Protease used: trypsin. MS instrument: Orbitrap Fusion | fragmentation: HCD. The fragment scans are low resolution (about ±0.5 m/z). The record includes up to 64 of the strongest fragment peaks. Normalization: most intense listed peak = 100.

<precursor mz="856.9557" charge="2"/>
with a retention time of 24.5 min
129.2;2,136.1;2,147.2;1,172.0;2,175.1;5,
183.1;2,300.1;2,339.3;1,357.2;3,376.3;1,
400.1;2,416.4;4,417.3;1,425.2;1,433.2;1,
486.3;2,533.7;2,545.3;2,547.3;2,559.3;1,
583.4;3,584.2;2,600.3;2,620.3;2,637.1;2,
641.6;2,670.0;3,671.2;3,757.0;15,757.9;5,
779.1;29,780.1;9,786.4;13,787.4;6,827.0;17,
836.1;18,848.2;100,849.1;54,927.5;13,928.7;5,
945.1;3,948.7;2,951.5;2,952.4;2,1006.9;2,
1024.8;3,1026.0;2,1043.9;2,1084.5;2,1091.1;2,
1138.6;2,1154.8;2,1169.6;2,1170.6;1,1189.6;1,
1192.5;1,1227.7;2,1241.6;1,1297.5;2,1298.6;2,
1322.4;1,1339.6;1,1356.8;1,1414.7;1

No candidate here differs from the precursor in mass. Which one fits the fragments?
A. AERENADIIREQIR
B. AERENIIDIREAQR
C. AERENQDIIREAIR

A: AERENADIIREQIR.

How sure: very high
Matched peaks: 175.1 (y1), 416.4 (y3), 545.3 (y4), 927.5 (y7), 757.0 (y12^2), 357.2 (b3), 786.4 (b7), 1297.5 (b11), 670.0 (y11-H2O^2), 183.1 (b2-H2O), 583.4 (b5-NH3), 848.2 (p-H2O^2), 417.3 (y3 M+1), 787.4 (b7 M+1), 928.7 (y7 M+1), 1298.6 (b11 M+1)